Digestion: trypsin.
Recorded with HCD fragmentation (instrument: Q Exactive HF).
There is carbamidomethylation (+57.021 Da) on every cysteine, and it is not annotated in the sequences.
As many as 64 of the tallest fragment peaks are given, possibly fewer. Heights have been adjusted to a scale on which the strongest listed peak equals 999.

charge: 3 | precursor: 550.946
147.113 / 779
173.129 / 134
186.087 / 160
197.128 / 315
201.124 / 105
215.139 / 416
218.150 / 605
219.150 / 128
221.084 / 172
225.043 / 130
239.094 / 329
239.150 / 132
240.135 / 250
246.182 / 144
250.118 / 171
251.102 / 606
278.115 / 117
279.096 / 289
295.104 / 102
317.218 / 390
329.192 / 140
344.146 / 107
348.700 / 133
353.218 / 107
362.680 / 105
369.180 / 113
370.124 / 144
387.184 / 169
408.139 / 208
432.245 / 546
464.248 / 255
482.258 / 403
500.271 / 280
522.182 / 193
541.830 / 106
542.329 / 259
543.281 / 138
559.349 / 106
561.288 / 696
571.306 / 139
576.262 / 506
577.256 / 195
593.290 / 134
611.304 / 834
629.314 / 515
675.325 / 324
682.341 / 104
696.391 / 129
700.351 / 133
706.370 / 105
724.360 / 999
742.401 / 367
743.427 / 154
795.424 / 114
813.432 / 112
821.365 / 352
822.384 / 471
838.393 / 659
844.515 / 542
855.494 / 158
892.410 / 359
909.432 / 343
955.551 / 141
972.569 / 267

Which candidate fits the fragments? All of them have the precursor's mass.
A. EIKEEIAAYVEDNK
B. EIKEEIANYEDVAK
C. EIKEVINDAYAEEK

Answer: B, EIKEEIANYEDVAK. How many b and y ions match? 7 for A, 13 for B and 2 for C.

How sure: almost certain, 99%
Fragment matches: 147.113 -> y1 +K; 218.150 -> y2 +A; 317.218 -> y3 +V; 432.245 -> y4 +D; 561.288 -> y5 +E; 362.680 -> y6^2 +Y; 838.393 -> y7 +N; 909.432 -> y8 +A; 500.271 -> b4; 629.314 -> b5 +E; 742.401 -> b6 +I; 813.432 -> b7 +A; 464.248 -> b8^2 +N; 201.124 -> y2-NH3; 543.281 -> y5-H2O; 821.365 -> y7-NH3; 892.410 -> y8-NH3; 353.218 -> b3-H2O; 482.258 -> b4-H2O; 611.304 -> b5-H2O; 795.424 -> b7-H2O; 215.139 -> a2; 186.087 -> internal AN; 250.118 -> internal NY-CO; 278.115 -> internal NY; 344.146 -> internal EDV; 408.139 -> internal YED; 522.182 -> internal NYED